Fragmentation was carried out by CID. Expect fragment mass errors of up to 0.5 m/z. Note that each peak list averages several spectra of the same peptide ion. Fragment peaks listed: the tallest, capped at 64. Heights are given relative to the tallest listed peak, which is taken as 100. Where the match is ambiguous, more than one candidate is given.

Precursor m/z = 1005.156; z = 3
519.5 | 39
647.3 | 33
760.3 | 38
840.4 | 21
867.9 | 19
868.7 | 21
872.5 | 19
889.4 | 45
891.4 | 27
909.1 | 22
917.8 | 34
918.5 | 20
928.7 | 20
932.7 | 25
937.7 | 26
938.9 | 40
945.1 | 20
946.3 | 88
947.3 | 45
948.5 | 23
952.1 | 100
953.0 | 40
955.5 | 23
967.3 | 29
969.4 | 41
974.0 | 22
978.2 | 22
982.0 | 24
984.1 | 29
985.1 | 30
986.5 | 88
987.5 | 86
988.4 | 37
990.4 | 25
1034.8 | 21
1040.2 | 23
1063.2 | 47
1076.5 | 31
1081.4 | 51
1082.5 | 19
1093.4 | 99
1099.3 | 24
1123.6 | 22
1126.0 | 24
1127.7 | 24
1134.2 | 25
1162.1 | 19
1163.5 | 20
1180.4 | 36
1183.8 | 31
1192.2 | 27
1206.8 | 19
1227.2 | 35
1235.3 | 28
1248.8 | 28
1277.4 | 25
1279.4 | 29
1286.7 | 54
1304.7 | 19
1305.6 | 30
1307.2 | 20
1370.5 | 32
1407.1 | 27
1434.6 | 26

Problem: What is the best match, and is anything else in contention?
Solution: AEEITSDATYVVQDLATLFGELQNEEK [99%]

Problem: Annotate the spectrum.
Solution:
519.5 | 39 [?]
647.3 | 33 [y5]
760.3 | 38 [y6]
840.4 | 21 [?]
867.9 | 19 [y15^2+]
868.7 | 21 [?]
872.5 | 19 [?]
889.4 | 45 [y7]
891.4 | 27 [?]
909.1 | 22 [?]
917.8 | 34 [y16^2+]
918.5 | 20 [b9]
928.7 | 20 [?]
932.7 | 25 [?]
937.7 | 26 [?]
938.9 | 40 [?]
945.1 | 20 [?]
946.3 | 88 [y8]
947.3 | 45 [y8 M+1]
948.5 | 23 [?]
952.1 | 100 [b18-H2O^2+]
953.0 | 40 [?]
955.5 | 23 [?]
967.3 | 29 [y17^2+]
969.4 | 41 [?]
974.0 | 22 [?]
978.2 | 22 [?]
982.0 | 24 [?]
984.1 | 29 [?]
985.1 | 30 [?]
986.5 | 88 [?]
987.5 | 86 [?]
988.4 | 37 [?]
990.4 | 25 [?]
1034.8 | 21 [b19^2+]
1040.2 | 23 [?]
1063.2 | 47 [b20^2+]
1076.5 | 31 [?]
1081.4 | 51 [b10]
1082.5 | 19 [b10 M+1]
1093.4 | 99 [y9]
1099.3 | 24 [y19^2+]
1123.6 | 22 [?]
1126.0 | 24 [?]
1127.7 | 24 [b21^2+]
1134.2 | 25 [?]
1162.1 | 19 [?]
1163.5 | 20 [?]
1180.4 | 36 [b11]
1183.8 | 31 [?]
1192.2 | 27 [y21^2+]
1206.8 | 19 [?]
1227.2 | 35 [?]
1235.3 | 28 [?]
1248.8 | 28 [?]
1277.4 | 25 [?]
1279.4 | 29 [b12]
1286.7 | 54 [?]
1304.7 | 19 [?]
1305.6 | 30 [b24^2+]
1307.2 | 20 [?]
1370.5 | 32 [?]
1407.1 | 27 [y25^2+]
1434.6 | 26 [b26^2+]

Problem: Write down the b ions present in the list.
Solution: b9, b10, b11, b12, b19, b20, b21, b24 and b26.

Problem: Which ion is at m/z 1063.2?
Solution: m/z 1063.2 is assigned as b20^2+, that is, the first 20 residues (AEEITSDATYVVQDLATLFG), charge 2+.

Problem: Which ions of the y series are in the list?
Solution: y5, y6, y7, y8, y9, y15, y16, y17, y19, y21 and y25.

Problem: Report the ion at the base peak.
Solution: The peak at m/z 952.1 is the ion b18-H2O^2+, which here means the first 18 residues (AEEITSDATYVVQDLATL), charge 2+ after loss of water.